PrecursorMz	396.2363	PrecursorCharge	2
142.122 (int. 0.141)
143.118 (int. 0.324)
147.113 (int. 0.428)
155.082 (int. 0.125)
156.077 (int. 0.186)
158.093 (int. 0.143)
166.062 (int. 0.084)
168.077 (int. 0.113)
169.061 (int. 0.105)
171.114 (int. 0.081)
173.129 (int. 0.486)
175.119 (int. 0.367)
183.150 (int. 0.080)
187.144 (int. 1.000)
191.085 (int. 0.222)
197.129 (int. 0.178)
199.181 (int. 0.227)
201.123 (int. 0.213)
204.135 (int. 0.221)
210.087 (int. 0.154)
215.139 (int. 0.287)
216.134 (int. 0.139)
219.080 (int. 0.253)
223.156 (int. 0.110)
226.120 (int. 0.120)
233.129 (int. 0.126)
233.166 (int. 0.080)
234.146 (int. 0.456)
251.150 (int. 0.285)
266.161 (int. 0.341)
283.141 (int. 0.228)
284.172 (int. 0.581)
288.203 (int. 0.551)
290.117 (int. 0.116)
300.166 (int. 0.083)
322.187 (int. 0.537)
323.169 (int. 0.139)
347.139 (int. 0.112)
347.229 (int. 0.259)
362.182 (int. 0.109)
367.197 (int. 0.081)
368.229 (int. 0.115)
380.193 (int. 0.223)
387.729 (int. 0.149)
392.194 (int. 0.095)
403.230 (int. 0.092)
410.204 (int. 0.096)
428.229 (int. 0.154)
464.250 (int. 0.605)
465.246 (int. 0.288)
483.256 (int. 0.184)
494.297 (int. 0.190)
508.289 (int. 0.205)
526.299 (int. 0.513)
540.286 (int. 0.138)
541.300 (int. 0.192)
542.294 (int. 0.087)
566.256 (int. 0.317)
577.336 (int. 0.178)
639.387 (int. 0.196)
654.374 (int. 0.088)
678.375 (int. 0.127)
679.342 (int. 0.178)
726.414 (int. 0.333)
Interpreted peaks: 147.113: y1, 204.135: y2, 367.197: y3, 464.250: y4, 577.336: y5, 678.375: y6, 215.139: b2, 197.129: b2-H2O, 187.144: a2, 387.729: prec-NH3(2+)
Leading candidate: ITIPYGK
Estimated confidence: high, 99%
Not ruled out: none found
Modifications: none
Calculated mass: 790.4589 Da
Share of listed intensity explained: 22%
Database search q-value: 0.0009
Residues the ladder does not order: none
Another precursor seems to contribute: M(ox)AAGISLELHK/3 at m/z 395.88, with 219.080: b2, 284.172: y2, 290.117: b3, 347.139: b4, 526.299: y4, 639.387: y5, 726.414: y6

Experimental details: The origin of the sample is Rattus norvegicus. The digest was prepared with trypsin. The peptide ions were fragmented by HCD; the mass spectrometer was Q Exactive.